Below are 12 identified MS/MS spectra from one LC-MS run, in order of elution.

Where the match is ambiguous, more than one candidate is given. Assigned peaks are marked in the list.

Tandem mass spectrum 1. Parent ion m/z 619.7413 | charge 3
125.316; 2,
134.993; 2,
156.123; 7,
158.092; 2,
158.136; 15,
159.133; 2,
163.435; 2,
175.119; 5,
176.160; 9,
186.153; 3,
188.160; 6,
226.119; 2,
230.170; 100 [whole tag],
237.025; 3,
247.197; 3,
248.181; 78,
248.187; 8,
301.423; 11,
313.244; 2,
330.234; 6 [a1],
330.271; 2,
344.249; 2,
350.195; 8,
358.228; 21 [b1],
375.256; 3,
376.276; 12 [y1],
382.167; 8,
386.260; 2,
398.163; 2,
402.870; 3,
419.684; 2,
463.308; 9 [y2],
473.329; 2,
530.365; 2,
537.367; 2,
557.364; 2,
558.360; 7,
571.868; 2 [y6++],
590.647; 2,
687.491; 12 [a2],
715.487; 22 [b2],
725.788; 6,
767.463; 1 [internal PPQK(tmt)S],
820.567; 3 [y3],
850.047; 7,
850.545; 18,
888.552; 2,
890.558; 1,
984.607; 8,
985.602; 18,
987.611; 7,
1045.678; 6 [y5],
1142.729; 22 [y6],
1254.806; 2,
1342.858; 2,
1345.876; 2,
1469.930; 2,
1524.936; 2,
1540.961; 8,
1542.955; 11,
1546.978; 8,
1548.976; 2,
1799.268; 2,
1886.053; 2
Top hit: (tmt)-QK(tmt)PPQK(tmt)SK(tmt) (0.99)
Precursor mass error: +0.1 ppm | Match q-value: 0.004 | Observed mass: 1856.202 Da

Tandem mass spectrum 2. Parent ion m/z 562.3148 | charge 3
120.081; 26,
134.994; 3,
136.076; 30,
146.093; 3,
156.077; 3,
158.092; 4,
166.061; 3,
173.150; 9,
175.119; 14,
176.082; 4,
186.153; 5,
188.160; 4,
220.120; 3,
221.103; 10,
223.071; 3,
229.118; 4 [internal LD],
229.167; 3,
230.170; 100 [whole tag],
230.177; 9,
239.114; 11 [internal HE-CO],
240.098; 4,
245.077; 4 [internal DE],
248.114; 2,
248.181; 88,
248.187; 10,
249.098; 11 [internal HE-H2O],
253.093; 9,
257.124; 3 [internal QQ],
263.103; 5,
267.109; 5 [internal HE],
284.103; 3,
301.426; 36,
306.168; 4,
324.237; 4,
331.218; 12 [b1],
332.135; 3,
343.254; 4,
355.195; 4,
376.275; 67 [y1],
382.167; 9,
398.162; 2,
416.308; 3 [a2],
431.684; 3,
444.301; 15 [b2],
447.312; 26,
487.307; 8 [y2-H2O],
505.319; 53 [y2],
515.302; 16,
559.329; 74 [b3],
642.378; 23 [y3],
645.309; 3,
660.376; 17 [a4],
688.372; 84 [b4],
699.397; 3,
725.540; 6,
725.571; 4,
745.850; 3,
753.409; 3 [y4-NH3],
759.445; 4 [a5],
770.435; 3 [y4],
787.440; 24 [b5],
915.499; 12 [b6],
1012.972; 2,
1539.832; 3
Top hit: (tmt)-TLDEVQQHEK(tmt) (0.99)
Precursor mass error: +1.7 ppm | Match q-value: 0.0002 | Observed mass: 1683.923 Da

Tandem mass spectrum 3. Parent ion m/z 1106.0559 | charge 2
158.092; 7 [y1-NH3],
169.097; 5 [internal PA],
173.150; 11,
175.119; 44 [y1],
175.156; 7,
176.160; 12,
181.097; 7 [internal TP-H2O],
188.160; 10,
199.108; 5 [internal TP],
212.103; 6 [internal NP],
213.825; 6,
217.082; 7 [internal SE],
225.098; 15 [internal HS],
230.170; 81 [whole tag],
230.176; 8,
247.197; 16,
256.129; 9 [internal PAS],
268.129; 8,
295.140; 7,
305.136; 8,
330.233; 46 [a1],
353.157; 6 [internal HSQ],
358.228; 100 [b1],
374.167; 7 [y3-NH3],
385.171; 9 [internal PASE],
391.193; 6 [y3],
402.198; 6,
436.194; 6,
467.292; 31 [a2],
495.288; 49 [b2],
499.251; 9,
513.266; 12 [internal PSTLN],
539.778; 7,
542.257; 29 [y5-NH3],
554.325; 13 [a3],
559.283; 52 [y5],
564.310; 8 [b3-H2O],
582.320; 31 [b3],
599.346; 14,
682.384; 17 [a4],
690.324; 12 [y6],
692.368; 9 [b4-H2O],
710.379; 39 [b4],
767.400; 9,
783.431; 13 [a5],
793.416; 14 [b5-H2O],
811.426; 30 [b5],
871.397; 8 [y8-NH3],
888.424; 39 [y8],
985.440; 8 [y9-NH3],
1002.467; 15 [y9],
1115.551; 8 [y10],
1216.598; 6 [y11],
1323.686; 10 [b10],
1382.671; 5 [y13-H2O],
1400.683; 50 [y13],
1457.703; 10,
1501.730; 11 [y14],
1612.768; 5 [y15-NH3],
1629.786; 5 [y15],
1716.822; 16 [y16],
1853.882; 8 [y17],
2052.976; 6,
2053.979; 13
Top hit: (tmt)-QHSQTPSTLNPTMPASER (0.99)
Precursor mass error: +0.9 ppm | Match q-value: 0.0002 | Observed mass: 2210.097 Da

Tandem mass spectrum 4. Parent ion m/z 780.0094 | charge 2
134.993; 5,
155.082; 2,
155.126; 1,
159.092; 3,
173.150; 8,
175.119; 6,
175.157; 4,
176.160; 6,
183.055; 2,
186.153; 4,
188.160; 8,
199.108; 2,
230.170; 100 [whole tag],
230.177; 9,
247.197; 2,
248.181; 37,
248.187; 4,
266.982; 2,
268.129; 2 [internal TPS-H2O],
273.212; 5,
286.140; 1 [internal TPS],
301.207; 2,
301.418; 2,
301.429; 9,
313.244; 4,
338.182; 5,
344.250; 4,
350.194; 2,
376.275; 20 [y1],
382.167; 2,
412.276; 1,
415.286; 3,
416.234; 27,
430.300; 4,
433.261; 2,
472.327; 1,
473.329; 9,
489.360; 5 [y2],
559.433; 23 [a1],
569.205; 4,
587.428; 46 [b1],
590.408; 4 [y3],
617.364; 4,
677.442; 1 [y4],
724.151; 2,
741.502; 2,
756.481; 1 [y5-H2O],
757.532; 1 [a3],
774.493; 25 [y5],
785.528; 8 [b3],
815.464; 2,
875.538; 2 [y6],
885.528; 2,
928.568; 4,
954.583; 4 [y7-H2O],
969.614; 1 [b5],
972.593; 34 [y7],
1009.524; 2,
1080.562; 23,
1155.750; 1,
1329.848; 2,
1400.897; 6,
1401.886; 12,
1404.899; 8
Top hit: (tmt)-K(tmt)PTPSTLK(tmt) (0.99)
Precursor mass error: -1.3 ppm | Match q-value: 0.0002 | Observed mass: 1558.004 Da

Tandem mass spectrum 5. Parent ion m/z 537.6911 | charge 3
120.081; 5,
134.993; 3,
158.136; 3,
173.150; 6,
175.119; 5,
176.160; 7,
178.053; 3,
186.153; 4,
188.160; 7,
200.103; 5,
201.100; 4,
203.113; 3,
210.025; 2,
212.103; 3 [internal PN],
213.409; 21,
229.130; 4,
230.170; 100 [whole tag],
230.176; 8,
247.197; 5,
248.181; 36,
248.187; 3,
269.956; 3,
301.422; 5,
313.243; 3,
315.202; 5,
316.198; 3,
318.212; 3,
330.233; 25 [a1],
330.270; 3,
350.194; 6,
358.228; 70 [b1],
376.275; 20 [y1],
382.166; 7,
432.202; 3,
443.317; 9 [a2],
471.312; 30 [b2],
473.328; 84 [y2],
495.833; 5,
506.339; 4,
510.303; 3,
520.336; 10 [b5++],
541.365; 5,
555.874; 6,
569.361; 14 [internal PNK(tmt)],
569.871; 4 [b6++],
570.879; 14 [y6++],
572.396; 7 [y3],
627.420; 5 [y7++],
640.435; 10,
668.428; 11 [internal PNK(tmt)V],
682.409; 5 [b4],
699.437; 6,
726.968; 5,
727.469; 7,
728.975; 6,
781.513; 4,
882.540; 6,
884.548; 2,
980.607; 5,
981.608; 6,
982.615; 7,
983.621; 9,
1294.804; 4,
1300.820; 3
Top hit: (tmt)-QLPNK(tmt)VPK(tmt) (0.99)
Precursor mass error: +1.7 ppm | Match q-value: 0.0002 | Observed mass: 1610.051 Da

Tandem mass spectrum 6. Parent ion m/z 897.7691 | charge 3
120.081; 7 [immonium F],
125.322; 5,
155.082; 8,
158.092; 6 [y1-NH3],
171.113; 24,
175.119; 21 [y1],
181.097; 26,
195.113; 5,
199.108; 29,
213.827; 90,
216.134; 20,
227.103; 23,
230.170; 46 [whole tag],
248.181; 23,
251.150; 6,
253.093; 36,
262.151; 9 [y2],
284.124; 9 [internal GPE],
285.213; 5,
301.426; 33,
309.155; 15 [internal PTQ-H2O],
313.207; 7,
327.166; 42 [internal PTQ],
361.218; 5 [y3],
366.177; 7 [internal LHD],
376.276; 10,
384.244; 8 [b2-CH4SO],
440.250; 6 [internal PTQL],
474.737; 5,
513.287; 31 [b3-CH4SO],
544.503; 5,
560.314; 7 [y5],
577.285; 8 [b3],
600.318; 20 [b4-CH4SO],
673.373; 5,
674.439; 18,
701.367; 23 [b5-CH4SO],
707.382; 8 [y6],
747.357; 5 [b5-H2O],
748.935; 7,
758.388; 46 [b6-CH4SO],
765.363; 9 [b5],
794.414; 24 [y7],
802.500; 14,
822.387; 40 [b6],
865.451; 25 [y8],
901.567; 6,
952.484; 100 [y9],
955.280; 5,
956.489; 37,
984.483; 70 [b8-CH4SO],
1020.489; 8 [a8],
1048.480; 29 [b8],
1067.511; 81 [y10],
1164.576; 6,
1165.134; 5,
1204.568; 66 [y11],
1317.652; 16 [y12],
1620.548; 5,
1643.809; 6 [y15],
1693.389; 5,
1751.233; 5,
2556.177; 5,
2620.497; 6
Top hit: (tmt)-M(ox)AESTGPEPTQLHDSASFAQVSR (0.99)
Precursor mass error: +1.7 ppm | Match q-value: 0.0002 | Observed mass: 2690.285 Da

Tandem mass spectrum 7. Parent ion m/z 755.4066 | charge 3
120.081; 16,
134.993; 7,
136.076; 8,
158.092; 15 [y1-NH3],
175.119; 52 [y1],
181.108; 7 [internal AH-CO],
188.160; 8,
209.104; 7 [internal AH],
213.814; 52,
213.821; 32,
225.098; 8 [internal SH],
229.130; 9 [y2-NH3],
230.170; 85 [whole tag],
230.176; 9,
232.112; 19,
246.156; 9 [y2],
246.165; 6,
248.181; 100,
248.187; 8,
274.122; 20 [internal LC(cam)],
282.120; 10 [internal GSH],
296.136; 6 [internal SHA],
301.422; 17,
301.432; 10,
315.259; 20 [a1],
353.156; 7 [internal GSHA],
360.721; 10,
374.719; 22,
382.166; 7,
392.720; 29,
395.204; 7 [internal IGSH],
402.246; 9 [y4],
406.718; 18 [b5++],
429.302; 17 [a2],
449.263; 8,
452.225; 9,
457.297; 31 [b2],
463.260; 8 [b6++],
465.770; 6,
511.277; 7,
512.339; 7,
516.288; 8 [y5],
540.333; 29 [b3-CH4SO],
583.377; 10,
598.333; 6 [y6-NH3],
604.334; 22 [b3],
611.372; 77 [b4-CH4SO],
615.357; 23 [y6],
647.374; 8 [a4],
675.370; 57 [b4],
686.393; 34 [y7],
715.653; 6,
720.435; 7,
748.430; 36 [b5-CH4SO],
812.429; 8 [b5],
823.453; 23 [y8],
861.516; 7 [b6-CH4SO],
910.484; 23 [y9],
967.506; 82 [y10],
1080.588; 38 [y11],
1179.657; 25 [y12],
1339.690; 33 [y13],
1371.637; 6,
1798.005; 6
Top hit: (tmt)-INM(ox)AHLC(cam)VIGSHAVNGVAR (0.99)
Precursor mass error: +4.4 ppm | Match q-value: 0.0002 | Observed mass: 2263.198 Da

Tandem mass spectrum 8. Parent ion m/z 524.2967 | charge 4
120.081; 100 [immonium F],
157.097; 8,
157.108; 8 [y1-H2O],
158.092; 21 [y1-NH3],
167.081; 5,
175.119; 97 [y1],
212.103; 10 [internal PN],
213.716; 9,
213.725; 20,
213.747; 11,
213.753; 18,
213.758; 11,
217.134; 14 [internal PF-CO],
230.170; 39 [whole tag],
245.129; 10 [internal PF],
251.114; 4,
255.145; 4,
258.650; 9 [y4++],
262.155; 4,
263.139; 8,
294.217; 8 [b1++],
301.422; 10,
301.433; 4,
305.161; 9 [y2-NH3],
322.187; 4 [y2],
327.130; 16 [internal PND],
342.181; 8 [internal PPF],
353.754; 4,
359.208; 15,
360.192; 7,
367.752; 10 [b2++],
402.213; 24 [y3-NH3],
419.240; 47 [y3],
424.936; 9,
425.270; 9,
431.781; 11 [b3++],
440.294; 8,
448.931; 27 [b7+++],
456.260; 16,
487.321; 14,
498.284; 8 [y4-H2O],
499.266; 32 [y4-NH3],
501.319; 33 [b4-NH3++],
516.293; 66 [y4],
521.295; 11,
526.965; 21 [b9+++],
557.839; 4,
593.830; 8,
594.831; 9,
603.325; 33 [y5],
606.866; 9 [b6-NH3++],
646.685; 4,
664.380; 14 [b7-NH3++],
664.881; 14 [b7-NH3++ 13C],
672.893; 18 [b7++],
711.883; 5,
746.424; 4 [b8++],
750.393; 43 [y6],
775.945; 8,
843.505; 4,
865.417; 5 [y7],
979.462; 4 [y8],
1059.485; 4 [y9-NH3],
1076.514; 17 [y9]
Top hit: (tmt)-K(tmt)FQRPNDFSPPFR (0.99)
Precursor mass error: +0.0 ppm | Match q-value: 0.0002 | Observed mass: 2093.158 Da

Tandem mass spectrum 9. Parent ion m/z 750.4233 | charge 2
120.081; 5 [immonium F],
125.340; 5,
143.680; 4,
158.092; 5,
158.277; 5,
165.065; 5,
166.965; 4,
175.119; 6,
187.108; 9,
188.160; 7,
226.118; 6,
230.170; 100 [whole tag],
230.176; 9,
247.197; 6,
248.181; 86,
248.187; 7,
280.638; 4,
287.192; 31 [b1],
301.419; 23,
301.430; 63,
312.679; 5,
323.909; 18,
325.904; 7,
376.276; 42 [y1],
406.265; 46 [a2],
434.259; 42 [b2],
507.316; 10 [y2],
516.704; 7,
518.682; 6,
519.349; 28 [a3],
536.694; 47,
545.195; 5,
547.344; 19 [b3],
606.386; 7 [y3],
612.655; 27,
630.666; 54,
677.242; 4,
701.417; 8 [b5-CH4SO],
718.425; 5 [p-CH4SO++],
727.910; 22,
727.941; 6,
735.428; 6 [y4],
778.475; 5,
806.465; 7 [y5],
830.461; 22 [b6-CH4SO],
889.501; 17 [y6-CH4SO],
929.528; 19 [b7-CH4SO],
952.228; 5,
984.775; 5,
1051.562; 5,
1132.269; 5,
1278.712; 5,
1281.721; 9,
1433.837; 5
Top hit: (tmt)-GFIM(ox)AEVMK(tmt) (0.99)
Precursor mass error: +1.8 ppm | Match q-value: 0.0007 | Observed mass: 1498.832 Da

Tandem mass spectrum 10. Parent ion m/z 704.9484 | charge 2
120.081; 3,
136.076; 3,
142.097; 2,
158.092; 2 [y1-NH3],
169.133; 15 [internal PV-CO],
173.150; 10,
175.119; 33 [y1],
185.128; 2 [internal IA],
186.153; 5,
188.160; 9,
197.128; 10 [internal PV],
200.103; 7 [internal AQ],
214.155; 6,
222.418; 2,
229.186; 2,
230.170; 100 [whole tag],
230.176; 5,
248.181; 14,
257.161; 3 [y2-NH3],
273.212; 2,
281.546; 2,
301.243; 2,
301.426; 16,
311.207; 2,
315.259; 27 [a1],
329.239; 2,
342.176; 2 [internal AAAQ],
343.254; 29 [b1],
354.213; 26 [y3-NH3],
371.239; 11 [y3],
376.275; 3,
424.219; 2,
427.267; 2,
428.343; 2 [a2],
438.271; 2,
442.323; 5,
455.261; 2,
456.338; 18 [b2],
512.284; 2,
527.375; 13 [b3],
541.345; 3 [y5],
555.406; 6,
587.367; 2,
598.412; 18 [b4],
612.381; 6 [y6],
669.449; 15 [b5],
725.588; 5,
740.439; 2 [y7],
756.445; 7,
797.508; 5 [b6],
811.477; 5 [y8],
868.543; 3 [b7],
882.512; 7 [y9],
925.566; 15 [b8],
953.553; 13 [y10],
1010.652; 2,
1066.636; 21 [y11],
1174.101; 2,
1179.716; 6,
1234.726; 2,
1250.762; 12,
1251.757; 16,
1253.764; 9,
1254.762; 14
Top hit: (tmt)-LIAAAQAGLPVR (0.99)
Precursor mass error: +4.1 ppm | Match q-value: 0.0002 | Observed mass: 1407.882 Da

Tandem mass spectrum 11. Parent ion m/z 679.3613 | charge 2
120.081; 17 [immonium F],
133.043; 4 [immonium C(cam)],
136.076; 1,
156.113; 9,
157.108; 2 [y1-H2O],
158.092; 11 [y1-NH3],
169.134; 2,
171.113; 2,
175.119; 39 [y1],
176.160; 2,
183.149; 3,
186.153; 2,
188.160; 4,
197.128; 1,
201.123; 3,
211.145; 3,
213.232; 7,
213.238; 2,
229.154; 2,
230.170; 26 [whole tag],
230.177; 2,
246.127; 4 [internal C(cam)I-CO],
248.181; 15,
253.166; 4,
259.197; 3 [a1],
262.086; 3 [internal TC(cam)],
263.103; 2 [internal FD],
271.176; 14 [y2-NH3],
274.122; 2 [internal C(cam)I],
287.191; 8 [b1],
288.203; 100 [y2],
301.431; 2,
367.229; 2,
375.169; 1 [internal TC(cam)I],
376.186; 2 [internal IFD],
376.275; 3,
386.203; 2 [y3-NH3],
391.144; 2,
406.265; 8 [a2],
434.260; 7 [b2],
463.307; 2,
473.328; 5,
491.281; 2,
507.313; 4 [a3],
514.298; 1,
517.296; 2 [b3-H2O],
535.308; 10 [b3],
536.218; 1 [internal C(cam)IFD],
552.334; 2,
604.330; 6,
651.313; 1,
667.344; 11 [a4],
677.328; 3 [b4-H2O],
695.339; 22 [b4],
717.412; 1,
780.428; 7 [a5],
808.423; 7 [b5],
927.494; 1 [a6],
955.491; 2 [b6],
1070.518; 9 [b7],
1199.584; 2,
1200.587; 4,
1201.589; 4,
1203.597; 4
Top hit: (tmt)-GFTC(cam)IFDLR (0.99)
Precursor mass error: +1.3 ppm | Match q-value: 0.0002 | Observed mass: 1356.708 Da

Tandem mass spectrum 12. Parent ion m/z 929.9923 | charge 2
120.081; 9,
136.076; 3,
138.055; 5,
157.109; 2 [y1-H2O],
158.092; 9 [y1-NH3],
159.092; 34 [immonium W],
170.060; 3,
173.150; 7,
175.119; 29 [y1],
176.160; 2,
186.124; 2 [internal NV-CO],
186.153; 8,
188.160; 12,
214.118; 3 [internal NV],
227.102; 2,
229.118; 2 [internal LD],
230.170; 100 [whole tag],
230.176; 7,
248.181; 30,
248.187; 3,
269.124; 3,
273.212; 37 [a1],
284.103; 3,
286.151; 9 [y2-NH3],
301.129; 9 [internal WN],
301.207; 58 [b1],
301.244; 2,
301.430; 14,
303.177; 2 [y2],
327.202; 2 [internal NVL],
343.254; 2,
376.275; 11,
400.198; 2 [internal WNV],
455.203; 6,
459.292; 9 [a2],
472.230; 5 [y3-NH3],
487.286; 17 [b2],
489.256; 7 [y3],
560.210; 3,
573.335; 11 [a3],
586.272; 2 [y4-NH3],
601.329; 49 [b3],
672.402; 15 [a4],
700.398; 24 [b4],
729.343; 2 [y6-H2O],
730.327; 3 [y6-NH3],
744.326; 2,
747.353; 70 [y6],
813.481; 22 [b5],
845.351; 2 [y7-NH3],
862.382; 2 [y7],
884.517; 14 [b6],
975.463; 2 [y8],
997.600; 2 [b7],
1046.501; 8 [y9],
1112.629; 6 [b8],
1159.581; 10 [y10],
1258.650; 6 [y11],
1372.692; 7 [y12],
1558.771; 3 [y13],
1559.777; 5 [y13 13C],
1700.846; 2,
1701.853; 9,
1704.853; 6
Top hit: (tmt)-AWNVLALDGSNWQR (0.99)
Precursor mass error: +0.6 ppm | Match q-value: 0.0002 | Observed mass: 1857.970 Da

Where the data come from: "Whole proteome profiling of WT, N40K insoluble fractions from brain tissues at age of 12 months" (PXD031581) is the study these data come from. The sample was taken from Mus musculus. Sample conditions: run type: fraction series; material: hippocampus; time: 12 months of age; extract: RIPA-insoluble fraction (8 M urea, 2% SDS); tmt mix: wild type and N40K transgenic; fraction: 30. The enzyme used for digestion was trypsin. Instrument: Q Exactive HF, HCD.